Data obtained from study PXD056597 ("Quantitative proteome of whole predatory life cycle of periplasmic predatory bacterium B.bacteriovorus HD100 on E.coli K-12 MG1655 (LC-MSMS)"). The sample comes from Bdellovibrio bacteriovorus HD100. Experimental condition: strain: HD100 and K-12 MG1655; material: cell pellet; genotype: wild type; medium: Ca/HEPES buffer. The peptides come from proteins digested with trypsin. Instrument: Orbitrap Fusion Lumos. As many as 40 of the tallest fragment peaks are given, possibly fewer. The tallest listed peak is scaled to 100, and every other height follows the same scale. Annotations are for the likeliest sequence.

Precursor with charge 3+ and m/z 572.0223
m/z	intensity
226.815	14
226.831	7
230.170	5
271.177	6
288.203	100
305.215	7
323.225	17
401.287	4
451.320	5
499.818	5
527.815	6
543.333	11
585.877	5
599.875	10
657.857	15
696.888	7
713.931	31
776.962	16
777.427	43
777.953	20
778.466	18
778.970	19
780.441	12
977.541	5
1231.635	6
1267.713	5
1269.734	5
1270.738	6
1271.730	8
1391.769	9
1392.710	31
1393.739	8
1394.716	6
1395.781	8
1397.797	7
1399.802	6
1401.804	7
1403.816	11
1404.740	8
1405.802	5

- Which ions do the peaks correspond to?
  m/z 288.203: y2 +LR
m/z 977.541: y8
m/z 499.818: b3 2+ +(tmtpro)-K(tmtpro)NF
m/z 543.333: b4 2+ +S
m/z 599.875: b5 2+ +I
m/z 713.931: b7 2+ +LD
m/z 271.177: y2-NH3
m/z 305.215: intact tag

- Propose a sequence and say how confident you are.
  (tmtpro)-K(tmtpro)NFSILDLR
ID confidence: 0.98